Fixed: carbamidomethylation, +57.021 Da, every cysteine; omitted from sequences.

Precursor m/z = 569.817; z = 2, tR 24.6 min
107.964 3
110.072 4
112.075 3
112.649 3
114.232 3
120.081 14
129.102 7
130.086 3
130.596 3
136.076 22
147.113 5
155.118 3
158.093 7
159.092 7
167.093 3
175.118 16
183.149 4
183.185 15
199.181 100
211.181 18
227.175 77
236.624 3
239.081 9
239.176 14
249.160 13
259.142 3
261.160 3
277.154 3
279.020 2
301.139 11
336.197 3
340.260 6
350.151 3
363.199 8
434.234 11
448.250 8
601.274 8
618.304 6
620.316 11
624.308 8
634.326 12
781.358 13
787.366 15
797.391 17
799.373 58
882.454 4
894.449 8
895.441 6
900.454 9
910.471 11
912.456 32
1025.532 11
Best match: LLIFW[Dioxidation]ASTR
Match confidence: low, 40%
Observed mass: 1137.619 Da
Peak identities:
m/z 120.081: F immonium
m/z 158.093: y1-NH3
m/z 159.092: W immonium
m/z 175.118: y1
m/z 199.181: a2
m/z 227.175: b2
m/z 259.142: y2-NH3
m/z 261.160: internal IF
m/z 340.260: b3
m/z 363.199: y3
m/z 434.234: y4
m/z 781.358: y6-H2O
m/z 799.373: y6
m/z 894.449: y7-H2O
m/z 912.456: y7
m/z 1025.532: y8

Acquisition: Proteolysis: trypsin. Instrument: Q Exactive HF (fragmentation by HCD).